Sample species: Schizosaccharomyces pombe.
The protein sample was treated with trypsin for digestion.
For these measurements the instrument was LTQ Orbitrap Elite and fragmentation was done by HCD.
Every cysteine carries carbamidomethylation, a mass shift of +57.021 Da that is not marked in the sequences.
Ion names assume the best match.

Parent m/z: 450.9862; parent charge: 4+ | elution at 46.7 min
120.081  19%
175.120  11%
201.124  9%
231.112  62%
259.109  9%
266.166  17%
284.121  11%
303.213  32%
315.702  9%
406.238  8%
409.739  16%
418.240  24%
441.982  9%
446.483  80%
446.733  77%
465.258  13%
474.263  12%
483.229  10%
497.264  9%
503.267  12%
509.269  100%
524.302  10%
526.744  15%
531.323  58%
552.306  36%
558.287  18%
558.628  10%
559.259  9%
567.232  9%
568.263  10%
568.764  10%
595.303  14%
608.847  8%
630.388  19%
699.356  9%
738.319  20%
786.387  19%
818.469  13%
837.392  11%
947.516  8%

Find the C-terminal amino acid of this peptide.
Arginine [R].

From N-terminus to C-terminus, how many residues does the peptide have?
Residue count: 16.

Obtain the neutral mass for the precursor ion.
Neutral mass: 1799.916 Da; formula: (m/z − 1.00728) × 4.

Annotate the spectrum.
y1 = 175.120, y2 = 303.213, y3 = 418.240, y4 = 531.323, y4++ = 266.166, y5 = 630.388, y5++ = 315.702, y7 = 818.469, y7++ = 409.739, y8 = 947.516, y8++ = 474.263, y10++ = 552.306, y11++ = 608.847, y11+++ = 406.238, y14+++ = 509.269, y15+++ = 558.287, y8-H2O++ = 465.258, b2-NH3 = 259.109, b5-H2O = 567.232, b5-H2O++ = 284.121, b7-NH3 = 738.319, b8-NH3 = 837.392, b9-H2O++ = 483.229, b10-H2O++ = 526.744, precursor-H2O++++ = 446.483, precursor-NH3++++ = 446.733, int TV = 201.124, F immonium = 120.081

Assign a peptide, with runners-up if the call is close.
{"QFGDHLGVESTVLDKR": "99%"}

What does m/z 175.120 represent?
The ion y1 gives the peak at m/z 175.120; it corresponds to the last residue (R), charge 1+.

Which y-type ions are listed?
y1, y2, y3, y4, y5, y7, y8, y10, y11, y14 and y15.

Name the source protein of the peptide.
Pre-mRNA-splicing factor cwf4 (cwf4, P87312), residues 289 to 304.